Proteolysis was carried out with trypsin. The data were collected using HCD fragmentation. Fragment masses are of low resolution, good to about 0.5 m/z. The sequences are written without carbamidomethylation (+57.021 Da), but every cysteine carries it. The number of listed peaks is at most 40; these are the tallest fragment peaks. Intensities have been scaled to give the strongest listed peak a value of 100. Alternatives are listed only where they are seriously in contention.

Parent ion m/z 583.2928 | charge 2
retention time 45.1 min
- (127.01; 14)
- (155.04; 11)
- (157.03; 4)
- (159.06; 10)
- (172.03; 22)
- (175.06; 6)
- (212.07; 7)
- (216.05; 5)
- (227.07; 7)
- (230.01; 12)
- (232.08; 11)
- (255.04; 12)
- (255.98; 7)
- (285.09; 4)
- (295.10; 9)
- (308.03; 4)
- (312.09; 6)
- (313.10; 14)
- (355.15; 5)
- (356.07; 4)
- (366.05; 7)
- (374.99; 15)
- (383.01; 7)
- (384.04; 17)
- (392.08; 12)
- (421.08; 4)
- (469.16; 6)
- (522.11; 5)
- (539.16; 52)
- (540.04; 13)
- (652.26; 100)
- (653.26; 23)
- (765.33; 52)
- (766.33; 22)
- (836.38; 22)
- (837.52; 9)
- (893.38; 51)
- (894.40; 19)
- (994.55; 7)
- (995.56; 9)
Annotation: b2-17 at 155.04, y1-18 at 157.03, b2 at 172.03, y1 at 175.06, y2 at 232.08, b3-18 at 255.04, b4-18 at 312.09, b4-17 at 313.10, y3-17 at 374.99, b5-17 at 384.04, y3 at 392.08, y4-17 at 522.11, y4 at 539.16, y4 M+1 at 540.04, y5 at 652.26, y5 M+1 at 653.26, y6 at 765.33, y6 M+1 at 766.33, y7 at 836.38, y7 M+1 at 837.52, y8 at 893.38, y8 M+1 at 894.40, y9 at 994.55
Putative IDs:
- GNTGAILFCGR 0.99
Modifications: only the fixed ones
Elemental formula: C49H80N16O15S
Share of listed intensity explained: 80%
Bonds covered: 9 of 10
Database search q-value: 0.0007
Precursor neutral mass: 1164.571 Da
Cleavage: one end was not made by the enzyme
Residues the ladder does not order: G1-N2